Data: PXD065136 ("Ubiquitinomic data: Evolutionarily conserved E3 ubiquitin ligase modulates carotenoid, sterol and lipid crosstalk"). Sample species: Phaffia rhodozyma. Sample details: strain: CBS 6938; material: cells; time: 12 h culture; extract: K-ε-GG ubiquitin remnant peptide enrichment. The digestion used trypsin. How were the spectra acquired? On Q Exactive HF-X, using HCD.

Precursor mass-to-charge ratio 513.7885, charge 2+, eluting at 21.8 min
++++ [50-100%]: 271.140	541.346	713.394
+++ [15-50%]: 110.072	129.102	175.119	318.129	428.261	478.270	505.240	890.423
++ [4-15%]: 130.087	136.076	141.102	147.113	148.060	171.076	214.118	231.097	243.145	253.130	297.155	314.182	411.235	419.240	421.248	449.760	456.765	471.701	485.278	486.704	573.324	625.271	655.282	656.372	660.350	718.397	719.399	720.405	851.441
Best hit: AK(gg)GDIPGVR [99%]
Elemental formula: C43H75N15O14
Calculated monoisotopic mass: 1025.5618 Da
Error: +0.6 ppm
Share of listed intensity explained: 43%
Neutral mass: 1025.562 Da
Interpreted peaks: y1 (175.12) | y4 (428.26) | y5 (541.35) | y6 (656.37) | y7 (713.39) | y8²⁺ (478.27) | b2 (314.18) | y4-NH3 (411.24) | b2-NH3 (297.16)